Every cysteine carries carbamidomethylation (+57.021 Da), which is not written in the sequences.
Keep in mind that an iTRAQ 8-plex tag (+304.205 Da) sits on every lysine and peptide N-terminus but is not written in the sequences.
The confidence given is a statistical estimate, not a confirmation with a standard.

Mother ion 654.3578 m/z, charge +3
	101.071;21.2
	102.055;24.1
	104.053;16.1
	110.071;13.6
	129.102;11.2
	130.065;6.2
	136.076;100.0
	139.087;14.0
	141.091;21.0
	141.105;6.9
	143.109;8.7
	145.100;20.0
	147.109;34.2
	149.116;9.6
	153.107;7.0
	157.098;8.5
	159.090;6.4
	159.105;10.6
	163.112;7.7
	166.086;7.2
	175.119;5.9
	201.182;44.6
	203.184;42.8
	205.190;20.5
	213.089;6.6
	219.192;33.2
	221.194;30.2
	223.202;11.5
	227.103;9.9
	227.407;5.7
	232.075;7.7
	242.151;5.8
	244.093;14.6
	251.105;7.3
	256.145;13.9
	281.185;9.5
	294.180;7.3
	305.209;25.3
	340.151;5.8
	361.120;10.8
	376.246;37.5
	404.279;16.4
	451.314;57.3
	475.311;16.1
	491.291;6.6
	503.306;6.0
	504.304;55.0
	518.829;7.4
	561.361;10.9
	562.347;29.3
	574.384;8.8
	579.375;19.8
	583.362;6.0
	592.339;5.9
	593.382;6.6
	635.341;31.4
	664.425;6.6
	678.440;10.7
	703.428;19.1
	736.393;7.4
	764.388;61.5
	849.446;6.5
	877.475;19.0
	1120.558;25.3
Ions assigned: {"y1": 451.31, "y2": 579.38, "y3": 678.44, "b1": 376.25, "b2": 504.30, "b3": 635.34, "b4": 764.39, "b5": 877.48, "b7": 1120.56, "y2-H2O": 561.36, "y2-NH3": 562.35, "a4": 736.39, "QD internal": 244.09, "immonium Q": 101.07, "immonium E": 102.06, "immonium M": 104.05, "immonium Y": 136.08, "whole tag": 305.21}
Rank 1: AQMELQDYVQK
Estimated probability: 99%
Chemical formula: C72[13C]14H141N21[15N]2O26S | Calculated mass: 1960.0549 Da | Precursor mass error: -1.7 ppm | Explained intensity: 49% | Protein match: Nuclear receptor subfamily 2 group C member 2 (NR2C2, A0A452DXZ2) | Species: Capra hircus

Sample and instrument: The sample was sourced from Capra hircus. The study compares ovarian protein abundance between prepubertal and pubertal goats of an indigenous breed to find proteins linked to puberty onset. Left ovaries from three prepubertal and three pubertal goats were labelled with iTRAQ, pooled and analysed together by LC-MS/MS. Experimental condition: strain: Anhui white goat; material: ovary; itraq mix: prepubertal and pubertal ovaries. Digestion: trypsin. Instrument of acquisition: Q Exactive HF.